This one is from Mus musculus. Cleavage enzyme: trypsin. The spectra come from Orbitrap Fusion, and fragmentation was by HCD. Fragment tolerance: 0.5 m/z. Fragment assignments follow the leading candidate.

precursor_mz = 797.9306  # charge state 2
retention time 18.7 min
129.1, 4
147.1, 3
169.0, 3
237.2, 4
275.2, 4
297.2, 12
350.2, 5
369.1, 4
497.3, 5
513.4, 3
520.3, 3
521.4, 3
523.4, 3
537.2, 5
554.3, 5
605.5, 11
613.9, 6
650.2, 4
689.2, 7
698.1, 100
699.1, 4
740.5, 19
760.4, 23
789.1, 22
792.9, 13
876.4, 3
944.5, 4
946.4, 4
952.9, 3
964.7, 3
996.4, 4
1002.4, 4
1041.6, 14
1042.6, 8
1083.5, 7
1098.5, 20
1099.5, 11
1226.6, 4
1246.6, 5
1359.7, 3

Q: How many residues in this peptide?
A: The peptide has 16 residues.

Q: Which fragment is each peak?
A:
y1 147.1
y2 275.2
y5 520.3
y9 944.5
y10 1041.6
y10²⁺ 521.4
y11 1098.5
y12 1226.6
y12²⁺ 613.9
y14²⁺ 698.1
b4 369.1
b5 497.3
b6 554.3
b9 876.4
y1-H2O 129.1
b6-NH3 537.2
precursor-H2O²⁺ 789.1
y10+i 1042.6
y11+i 1099.5

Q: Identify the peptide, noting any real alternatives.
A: LSPAQGPPQAQSSAKK
Assignment confidence: 0.99

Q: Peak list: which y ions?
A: y1, y2, y5, y9, y10, y11, y12 and y14.

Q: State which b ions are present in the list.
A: b4, b5, b6 and b9.

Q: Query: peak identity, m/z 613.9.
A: The annotation at m/z 613.9 is y12²⁺, which stands for the last 12 residues (QGPPQAQSSAKK), charge 2+.